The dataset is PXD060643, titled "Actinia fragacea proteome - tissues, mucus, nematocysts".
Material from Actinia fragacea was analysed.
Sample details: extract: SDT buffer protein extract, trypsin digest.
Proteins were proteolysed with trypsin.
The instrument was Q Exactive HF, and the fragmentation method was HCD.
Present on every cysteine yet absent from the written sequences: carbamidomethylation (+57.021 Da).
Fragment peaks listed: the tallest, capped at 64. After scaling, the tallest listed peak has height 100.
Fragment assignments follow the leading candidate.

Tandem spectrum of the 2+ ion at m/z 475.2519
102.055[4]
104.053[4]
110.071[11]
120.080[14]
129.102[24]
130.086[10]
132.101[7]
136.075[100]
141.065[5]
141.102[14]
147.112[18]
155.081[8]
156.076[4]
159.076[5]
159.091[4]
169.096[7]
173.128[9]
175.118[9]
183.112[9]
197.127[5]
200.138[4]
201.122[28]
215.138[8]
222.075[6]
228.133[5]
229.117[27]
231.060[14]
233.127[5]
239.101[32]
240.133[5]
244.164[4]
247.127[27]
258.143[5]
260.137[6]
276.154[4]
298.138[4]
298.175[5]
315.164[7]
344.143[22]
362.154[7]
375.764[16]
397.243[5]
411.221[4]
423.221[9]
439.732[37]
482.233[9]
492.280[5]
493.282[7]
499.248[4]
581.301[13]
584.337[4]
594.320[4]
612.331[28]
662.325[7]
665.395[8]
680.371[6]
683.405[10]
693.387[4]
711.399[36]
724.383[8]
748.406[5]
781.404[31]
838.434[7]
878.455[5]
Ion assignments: {"136.075": "immonium Y", "711.399": "b7", "239.101": "y2", "612.331": "b6", "683.405": "a7", "169.096": "b2-NH3", "315.164": "b3", "397.243": "int(PSIV)", "298.175": "int(PSI)", "102.055": "immonium E", "594.320": "b6-H2O", "584.337": "a6", "499.248": "b5", "693.387": "b7-H2O", "298.138": "b3-NH3"}
Best candidate: KGEPSIVYG (98%)
PTMs: none
Molecular formula: C43H68N10O14
Calculated mass: 948.4916 Da
Error: -2.5 ppm
Explained intensity: 33%
Backbone bonds with an ion: 4 of 8
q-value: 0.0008
Protein: Protein LONG AFTER FAR-RED 3-like (LOC116297301, A0A6P8I8H4)
Peptide ends: one end was not made by the enzyme
Residues the ladder does not order: K1-E3, P4-S5, Y8-G9